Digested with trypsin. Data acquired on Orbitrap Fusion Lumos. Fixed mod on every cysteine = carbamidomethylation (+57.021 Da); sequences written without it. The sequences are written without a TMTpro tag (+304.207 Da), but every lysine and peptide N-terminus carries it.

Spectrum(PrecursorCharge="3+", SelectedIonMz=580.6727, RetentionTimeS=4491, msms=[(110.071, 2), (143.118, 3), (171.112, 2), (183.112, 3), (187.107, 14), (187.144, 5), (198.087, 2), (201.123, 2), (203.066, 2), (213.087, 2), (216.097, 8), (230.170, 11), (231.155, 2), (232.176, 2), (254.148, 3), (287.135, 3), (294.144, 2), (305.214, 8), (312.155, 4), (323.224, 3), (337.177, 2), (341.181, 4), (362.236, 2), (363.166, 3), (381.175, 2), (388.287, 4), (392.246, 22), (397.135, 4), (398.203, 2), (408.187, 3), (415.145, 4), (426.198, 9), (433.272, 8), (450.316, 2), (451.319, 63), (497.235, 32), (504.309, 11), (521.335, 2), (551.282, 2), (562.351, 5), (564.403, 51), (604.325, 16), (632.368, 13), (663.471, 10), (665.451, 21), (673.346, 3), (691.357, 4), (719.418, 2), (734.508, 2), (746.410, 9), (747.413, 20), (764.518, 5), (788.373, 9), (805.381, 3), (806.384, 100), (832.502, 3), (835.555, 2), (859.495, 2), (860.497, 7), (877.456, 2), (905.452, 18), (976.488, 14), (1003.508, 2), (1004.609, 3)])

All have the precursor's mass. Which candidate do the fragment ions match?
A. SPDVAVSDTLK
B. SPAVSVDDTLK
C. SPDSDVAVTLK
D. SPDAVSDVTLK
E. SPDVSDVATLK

The answer is C. Matched b and y ions: 5 for A, 4 for B, 11 for C, 7 for D and 7 for E.

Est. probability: 0.99
Peak assignments:
451.319: y1
564.403: y2
665.451: y3
764.518: y4
835.555: y5
392.246: b1
604.325: b3
691.357: b4
806.384: b5
905.452: b6
976.488: b7
673.346: b4-H2O
788.373: b5-H2O
877.456: a6
143.118: int. VA-CO
171.112: int. VA
183.112: int. VT-H2O
201.123: int. VT
203.066: int. DS
213.087: int. PD
415.145: int. PDSD
305.214: cleaved tag